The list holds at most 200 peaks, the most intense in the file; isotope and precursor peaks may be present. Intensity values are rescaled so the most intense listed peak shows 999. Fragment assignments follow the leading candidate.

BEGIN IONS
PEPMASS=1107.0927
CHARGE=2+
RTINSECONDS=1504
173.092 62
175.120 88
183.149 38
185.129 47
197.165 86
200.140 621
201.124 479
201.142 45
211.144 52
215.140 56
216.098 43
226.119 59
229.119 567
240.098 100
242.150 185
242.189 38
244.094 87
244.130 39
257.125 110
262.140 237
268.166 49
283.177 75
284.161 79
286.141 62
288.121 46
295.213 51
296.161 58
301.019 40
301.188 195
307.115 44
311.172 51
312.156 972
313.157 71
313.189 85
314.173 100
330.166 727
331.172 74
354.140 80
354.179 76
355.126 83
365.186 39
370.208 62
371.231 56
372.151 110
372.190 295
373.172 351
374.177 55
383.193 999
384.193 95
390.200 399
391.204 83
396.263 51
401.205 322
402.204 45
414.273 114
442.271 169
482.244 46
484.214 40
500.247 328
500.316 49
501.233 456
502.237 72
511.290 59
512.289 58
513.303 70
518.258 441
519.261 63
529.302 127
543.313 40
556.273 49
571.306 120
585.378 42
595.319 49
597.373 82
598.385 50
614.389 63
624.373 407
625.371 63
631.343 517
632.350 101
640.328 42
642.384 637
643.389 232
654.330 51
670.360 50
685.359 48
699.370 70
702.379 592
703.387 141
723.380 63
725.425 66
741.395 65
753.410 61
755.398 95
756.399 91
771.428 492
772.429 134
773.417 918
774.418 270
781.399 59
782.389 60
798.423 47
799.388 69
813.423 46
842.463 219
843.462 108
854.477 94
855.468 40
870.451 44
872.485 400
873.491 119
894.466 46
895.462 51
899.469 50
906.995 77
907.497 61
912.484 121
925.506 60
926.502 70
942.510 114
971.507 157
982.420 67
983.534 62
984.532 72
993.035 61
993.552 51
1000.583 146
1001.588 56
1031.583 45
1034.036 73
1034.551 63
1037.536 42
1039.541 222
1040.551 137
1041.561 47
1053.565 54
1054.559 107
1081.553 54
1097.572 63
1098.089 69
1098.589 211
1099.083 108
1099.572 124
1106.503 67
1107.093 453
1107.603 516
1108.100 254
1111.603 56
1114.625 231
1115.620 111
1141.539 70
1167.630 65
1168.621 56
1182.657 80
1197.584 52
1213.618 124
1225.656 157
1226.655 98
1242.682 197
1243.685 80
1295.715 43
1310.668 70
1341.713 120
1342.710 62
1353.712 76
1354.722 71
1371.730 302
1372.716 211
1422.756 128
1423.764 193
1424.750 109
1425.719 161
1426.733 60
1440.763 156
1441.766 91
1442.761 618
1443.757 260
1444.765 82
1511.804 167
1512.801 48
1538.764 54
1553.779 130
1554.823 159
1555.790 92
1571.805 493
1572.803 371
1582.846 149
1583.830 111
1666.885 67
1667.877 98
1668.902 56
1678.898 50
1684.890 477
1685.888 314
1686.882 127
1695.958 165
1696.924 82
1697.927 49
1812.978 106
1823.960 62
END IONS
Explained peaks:
262.140	y2 +DK
390.200	y3 +Q
518.258	y4 +Q
631.343	y5 +L
702.379	y6 +A
773.417	y7 +A
872.485	y8 +V
1000.583	y9 +K
1114.625	y10 +N
1242.682	y11 +Q
1371.730	y12 +E
1442.761	y13 +A
1571.805	y14 +E
1684.890	y15 +L
1812.978	y16 +K
906.995	y16 2+
942.510	y17 2+ +A
993.035	y18 2+ +T
229.119	b2 +DL
330.166	b3 +T
401.205	b4 +A
529.302	b5 +K
642.384	b6 +L
771.428	b7 +E
842.463	b8 +A
971.507	b9 +E
1099.572	b10 +Q
1213.618	b11 +N
1341.713	b12 +K
1440.763	b13 +V
1511.804	b14 +A
1582.846	b15 +A
1034.036	b19 2+
244.130	y2-H2O
372.190	y3-H2O
373.172	y3-NH3
500.247	y4-H2O
501.233	y4-NH3
685.359	y6-NH3
755.398	y7-H2O
854.477	y8-H2O
855.468	y8-NH3
1225.656	y11-NH3
1353.712	y12-H2O
1553.779	y14-H2O
1666.885	y15-H2O
1667.877	y15-NH3
984.532	y18-NH3 2+
312.156	b3-H2O
383.193	b4-H2O
511.290	b5-H2O
624.373	b6-H2O
753.410	b7-H2O
1081.553	b10-H2O
1422.756	b13-H2O
1678.898	b16-NH3
201.124	a2
614.389	a6
1098.089	prec-H2O 2+
1098.589	prec-NH3 2+
1107.093	prec 2+
173.092	int(TA)
185.129	int(AL)
200.140	int(AK)
215.140	int(LT)
216.098	int(QD-CO)
242.150	int(LQ)
242.189	int(KL)
244.094	int(QD)
257.125	int(QQ)
283.177	int(TAK-H2O)
296.161	int(LEA-H2O)
301.188	int(TAK)
313.189	int(ALQ)
314.173	int(LEA)
354.140	int(EQN-H2O)
370.208	int(LQQ)
371.231	int(KLE)
372.151	int(EQN)
414.273	int(LTAK)
201.142	int(AK) isotope
313.157	b3-H2O isotope
331.172	b3 isotope
374.177	y3-NH3 isotope
384.193	b4-H2O isotope
391.204	y3 isotope
402.204	b4 isotope
502.237	y4-NH3 isotope
519.261	y4 isotope
632.350	y5 isotope
643.389	b6 isotope
703.387	y6 isotope
756.399	y7-H2O isotope
772.429	b7 isotope
774.418	y7 isotope
843.462	b8 isotope
873.491	y8 isotope
907.497	y16 2+ isotope
1001.588	y9 isotope
1099.083	prec-NH3 2+ isotope
1107.603	prec 2+ isotope
1108.100	prec 2+ 2nd isotope
1115.620	y10 isotope
1226.655	y11-NH3 isotope
1243.685	y11 isotope
1342.710	b12 isotope
1354.722	y12-H2O isotope
1423.764	b13-H2O isotope
1441.766	b13 isotope
1443.757	y13 isotope
1444.765	y13 2nd isotope
1512.801	b14 isotope
1572.803	y14 isotope
1685.888	y15 isotope
1686.882	y15 2nd isotope
Proposed sequence: DLTAKLEAEQNKVAALQQDK (prob. 99%)
Calculated monoisotopic mass: 2212.1699 Da
Precursor error: +0.4 ppm
Intensity explained: 80%
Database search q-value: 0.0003
Protein: OmpA-like domain-containing protein (NITMOv2_2507, A0A0K2GD97)
Position in protein: 182-201
Protein's organism: Nitrospira moscoviensis
Neutral mass: 2212.171 Da

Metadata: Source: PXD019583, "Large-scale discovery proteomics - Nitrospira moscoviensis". Taxon: Nitrospira moscoviensis. Conditions of this sample: strain: M-1; genome: NZ_CP011801.1; material: cells; medium: NOB mineral salts medium with nitrite; setting: membrane bioreactor, steady state; extract: membrane protein fraction (DDM solubilised). The proteins had been digested by trypsin. Measurements were performed with Q Exactive as the instrument.